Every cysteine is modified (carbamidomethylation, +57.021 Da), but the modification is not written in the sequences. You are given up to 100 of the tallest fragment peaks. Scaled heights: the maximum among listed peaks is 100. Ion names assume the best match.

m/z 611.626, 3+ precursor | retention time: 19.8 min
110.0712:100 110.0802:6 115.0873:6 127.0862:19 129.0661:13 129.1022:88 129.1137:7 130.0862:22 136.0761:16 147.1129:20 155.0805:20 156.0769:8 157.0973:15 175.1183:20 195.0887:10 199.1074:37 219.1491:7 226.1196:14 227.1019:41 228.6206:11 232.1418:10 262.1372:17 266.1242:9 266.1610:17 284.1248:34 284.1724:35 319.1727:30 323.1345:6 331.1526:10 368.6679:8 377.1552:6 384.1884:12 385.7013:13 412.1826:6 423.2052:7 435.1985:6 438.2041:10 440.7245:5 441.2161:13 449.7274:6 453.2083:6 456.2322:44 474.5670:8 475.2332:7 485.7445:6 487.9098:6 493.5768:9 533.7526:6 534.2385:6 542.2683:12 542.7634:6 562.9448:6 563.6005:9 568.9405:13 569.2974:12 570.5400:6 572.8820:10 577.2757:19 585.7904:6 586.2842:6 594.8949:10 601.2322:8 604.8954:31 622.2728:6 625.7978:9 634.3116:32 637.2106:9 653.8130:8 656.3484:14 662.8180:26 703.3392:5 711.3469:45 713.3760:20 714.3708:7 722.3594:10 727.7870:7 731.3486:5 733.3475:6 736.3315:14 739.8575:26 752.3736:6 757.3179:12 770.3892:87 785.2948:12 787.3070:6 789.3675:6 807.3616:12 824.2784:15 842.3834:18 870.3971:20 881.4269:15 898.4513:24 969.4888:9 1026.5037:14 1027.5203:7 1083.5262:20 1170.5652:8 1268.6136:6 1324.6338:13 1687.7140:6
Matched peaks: 175.1183 y(1); 232.1418 y(2); 319.1727 y(3); 456.2322 y(4); 228.6206 y(4)(2+); 656.3484 y(6); 713.3760 y(7); 770.3892 y(8); 385.7013 y(8)(2+); 898.4513 y(9); 449.7274 y(9)(2+); 969.4888 y(10); 1026.5037 y(11); 1083.5262 y(12); 542.2683 y(12)(2+); 1170.5652 y(13); 585.7904 y(13)(2+); 634.3116 y(14)(2+); 1324.6338 y(15); 662.8180 y(15)(2+); 711.3469 y(16)(2+); 739.8575 y(17)(2+); 568.9405 y(19)(3+); 129.0661 b(2); 226.1196 b(3); 412.1826 b(5); 807.3616 b(10); 752.3736 y(8)-H2O; 881.4269 y(9)-NH3; 440.7245 y(9)-H2O(2+); 441.2161 y(9)-NH3(2+); 533.7526 y(12)-NH3(2+); 577.2757 y(13)-NH3(2+); 625.7978 y(14)-NH3(2+); 653.8130 y(15)-H2O(2+); 731.3486 y(17)-NH3(2+); 384.1884 a(5); 127.0862 int GP-CO; 155.0805 int GP; 199.1074 int PE-CO; 227.1019 int PE; 284.1248 int PEG; 453.2083 int PGPSGG; 110.0712 imm(H); 129.1137 imm(R)
Best hit: GAPEGPGPSGGAQGGSIHSGR
How sure: 99%
Calculated monoisotopic mass: 1831.8561 Da | Bond coverage: 18 of 20 | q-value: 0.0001 | Source protein: Sulfiredoxin-1 (SRXN1, Q9BYN0) | Location: 17-37

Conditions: The material is from Homo sapiens. The sample: strain: U2OS; material: cells; genotype: TMEM55B wild type-GFP expression (adenovirus); extract: GFP pull-down, gel band, chymotrypsin digest. Instrument: Orbitrap Fusion Lumos, HCD.